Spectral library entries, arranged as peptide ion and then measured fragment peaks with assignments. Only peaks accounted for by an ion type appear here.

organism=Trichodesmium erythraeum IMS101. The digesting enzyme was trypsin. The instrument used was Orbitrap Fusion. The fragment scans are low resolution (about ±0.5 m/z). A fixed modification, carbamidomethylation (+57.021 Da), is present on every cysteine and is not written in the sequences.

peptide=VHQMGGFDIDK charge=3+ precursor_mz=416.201
751.36 = 11 y7
694.24 = 8 y6
610.17 = 20 b6
491.26 = 9 y4 isotope
490.20 = 59 y4
472.19 = 10 y4-H2O
375.18 = 44 y3
366.17 = 31 b3 isotope
365.15 = 100 b3
357.13 = 16 y3-H2O
348.16 = 16 b3-NH3 or y6++
347.13 = 8 b3-H2O
319.11 = 10 y5++
262.15 = 83 y2
244.08 = 14 y2-H2O
237.14 = 84 b2
219.08 = 8 b2-H2O
209.13 = 11 a2
147.07 = 41 y1
129.03 = 33 y1-H2O
Reliability: 99%

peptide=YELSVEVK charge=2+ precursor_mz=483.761
804.45 = 17 y7 isotope
803.46 = 35 y7
785.36 = 14 y7-H2O
675.34 = 25 y6 isotope
674.35 = 74 y6
562.24 = 13 y5 isotope
561.26 = 51 y5
474.21 = 25 y4
465.20 = 12 a4
375.23 = 24 y3
357.17 = 20 y3-H2O
293.10 = 43 b2
265.11 = 100 a2
246.17 = 30 y2
147.04 = 50 y1
Reliability: 99%

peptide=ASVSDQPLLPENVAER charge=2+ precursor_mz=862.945
1137.49 = 64 y10 or b11
927.45 = 14 y8
815.39 = 60 y7 isotope
814.37 = 100 y7
657.35 = 13 a7
588.40 = 12 y5 or b6
570.23 = 26 b6-H2O or y5-H2O
560.17 = 11 a6
345.08 = 14 b4
304.14 = 9 y2
240.10 = 15 b3-H2O
175.14 = 19 y1
159.06 = 9 b2
Reliability: 99%

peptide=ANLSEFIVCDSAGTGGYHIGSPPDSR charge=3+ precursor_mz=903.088
1243.55 = 15 y12 isotope
1242.48 = 17 y12
965.45 = 21 y9
917.87 = 18 y18++
874.37 = 14 b8
846.45 = 20 a8
829.58 = 14 y8 isotope
828.42 = 30 y8
810.39 = 30 y8-H2O
757.33 = 32 b7-H2O
716.28 = 25 y7 isotope
715.27 = 88 y7
672.25 = 15 y13++
658.30 = 28 y6
645.27 = 16 b6-NH3 or y19+++
571.23 = 80 y5
515.28 = 20 b5
358.19 = 17 a4 or y7++
299.17 = 15 b3
262.09 = 100 y2
244.09 = 15 y2-H2O
186.08 = 68 b2
Reliability: 99%